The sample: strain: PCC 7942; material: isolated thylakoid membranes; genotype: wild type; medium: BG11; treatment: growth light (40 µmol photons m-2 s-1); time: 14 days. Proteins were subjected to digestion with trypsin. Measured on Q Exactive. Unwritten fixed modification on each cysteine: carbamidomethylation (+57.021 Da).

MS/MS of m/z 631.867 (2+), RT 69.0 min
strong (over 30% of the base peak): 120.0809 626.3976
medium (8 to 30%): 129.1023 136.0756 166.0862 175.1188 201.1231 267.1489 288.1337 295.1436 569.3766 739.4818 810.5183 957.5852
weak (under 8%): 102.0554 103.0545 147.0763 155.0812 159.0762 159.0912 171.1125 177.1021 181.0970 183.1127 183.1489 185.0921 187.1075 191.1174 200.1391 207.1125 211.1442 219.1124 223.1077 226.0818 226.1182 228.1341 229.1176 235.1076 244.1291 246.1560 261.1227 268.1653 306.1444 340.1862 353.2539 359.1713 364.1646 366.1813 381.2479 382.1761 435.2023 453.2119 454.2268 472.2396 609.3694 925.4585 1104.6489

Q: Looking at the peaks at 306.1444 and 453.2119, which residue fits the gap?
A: That is a gap of 147.0675, so it matches phenylalanine (F) (residue mass 147.0684).

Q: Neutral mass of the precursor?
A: In daltons, 1261.719, from (m/z − 1.00728) × 2.

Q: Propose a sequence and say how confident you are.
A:
1) ASFFAIGPLLAR (prob. 99%)

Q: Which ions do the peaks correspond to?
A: 175.1188: y1 +R | 246.1560: y2 +A | 569.3766: y5 +PLL | 626.3976: y6 +G | 739.4818: y7 +I | 810.5183: y8 +A | 957.5852: y9 +F | 1104.6489: y10 +F | 159.0762: b2 +AS | 306.1444: b3 +F | 453.2119: b4 +F | 609.3694: y6-NH3 | 288.1337: b3-H2O | 435.2023: b4-H2O | 155.0812: internal GP | 171.1125: internal IG | 183.1489: internal PL-CO | 191.1174: internal FA-CO | 207.1125: internal SF-CO | 211.1442: internal PL | 219.1124: internal FA | 235.1076: internal SF | 267.1489: internal FF-CO | 268.1653: internal IGP | 295.1436: internal FF | 364.1646: internal SFF-H2O | 366.1813: internal FFA | 381.2479: internal IGPL | 382.1761: internal SFF | 120.0809: immonium F

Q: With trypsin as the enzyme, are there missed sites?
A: Missed cleavages: none.

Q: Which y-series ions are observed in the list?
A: y1, y2, y5, y6, y7, y8, y9 and y10.

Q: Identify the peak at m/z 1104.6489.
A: The peak at m/z 1104.6489 belongs to y10, i.e. the last 10 residues (FFAIGPLLAR), charge 1+.

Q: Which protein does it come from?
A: UDP-N-acetylglucosamine 1-carboxyvinyltransferase (murA, Q31QC2), residues 65 to 76.